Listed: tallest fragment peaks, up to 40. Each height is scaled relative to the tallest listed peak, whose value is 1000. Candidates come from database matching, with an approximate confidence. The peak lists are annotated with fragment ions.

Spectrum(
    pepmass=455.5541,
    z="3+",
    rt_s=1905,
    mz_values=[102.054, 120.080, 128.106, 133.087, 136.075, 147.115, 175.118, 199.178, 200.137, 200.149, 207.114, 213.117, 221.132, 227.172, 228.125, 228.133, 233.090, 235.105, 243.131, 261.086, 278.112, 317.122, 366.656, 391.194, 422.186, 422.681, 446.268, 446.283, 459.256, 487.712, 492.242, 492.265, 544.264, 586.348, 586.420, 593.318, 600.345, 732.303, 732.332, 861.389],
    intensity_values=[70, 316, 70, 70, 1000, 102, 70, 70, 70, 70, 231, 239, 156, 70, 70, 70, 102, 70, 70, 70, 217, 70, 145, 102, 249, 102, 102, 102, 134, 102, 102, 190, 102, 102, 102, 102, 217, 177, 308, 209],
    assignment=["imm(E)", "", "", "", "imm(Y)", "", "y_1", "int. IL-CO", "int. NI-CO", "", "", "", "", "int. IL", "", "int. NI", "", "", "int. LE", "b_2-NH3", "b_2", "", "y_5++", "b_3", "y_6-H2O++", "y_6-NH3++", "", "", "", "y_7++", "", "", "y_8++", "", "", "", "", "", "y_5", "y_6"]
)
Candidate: YNILEPC(cam)YHR, confident, 99%
Modifications: carbamidomethylation on C7
Formula: C61H89N17O17S
Mass error: +4.5 ppm
Share of listed intensity explained: 52%
Bond coverage: 5 of 9
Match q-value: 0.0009
Neutral mass: 1363.640 Da

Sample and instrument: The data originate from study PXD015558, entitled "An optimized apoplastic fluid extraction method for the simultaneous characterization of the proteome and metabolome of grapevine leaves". Organism of origin: Vitis vinifera. Apoplastic fluid from vacuum-infiltrated leaves; proteins precipitated with ammonium acetate in methanol, separated by 1D gel into two fractions, in-gel trypsin digestion; nanoLC425 Eksigent coupled to a TripleTOF 6600, search against NCBI Vitis vinifera. Sample details: material: leaf apoplastic fluid; extract: apoplastic proteins, methanol/ammonium acetate precipitated, in-gel trypsin digest. The proteins underwent trypsin digestion. Recorded on TripleTOF 6600.